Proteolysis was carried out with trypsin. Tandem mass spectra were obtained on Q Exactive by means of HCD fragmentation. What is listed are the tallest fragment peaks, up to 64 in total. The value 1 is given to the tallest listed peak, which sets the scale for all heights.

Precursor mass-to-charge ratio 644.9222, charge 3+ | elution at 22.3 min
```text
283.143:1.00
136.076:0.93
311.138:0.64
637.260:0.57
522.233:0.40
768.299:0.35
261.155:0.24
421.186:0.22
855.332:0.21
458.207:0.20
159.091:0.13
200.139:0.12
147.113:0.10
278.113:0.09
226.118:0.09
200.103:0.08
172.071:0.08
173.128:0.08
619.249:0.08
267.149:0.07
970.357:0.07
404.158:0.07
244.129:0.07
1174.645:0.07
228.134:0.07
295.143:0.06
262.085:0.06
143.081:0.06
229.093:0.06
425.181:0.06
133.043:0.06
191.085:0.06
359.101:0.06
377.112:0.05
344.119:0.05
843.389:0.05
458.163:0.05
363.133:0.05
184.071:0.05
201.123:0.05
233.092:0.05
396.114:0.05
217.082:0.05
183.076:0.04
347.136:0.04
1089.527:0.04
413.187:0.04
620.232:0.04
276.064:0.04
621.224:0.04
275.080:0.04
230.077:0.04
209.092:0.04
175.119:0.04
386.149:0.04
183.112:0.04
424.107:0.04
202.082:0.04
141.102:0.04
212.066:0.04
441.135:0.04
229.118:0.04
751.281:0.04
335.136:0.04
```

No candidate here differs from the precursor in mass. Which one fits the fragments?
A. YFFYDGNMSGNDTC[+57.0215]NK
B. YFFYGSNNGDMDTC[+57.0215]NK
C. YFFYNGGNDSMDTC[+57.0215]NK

Answer C: YFFYNGGNDSMDTC[+57.0215]NK.

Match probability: 0.99
Interpreted peaks: y1 147.113; y2 261.155; y3 421.186; y4 522.233; y5 637.260; y6 768.299; y7 855.332; y8 970.357; b2 311.138; b3 458.207; y2-NH3 244.129; y3-NH3 404.158; y5-H2O 619.249; y5-NH3 620.232; y6-NH3 751.281; a2 283.143; internal NG 172.071; internal ND-CO 202.082; internal DT 217.082; internal NGG 229.093; internal ND 230.077; internal TC[+57.0215] 262.085; internal FF-CO 267.149; internal C[+57.0215]N 275.080; internal YN 278.113; internal FF 295.143; internal YNG 335.136; internal GGND 344.119; internal DTC[+57.0215]-H2O 359.101; internal DTC[+57.0215] 377.112; internal FYN 425.181; immonium C(cam) 133.043; immonium Y 136.076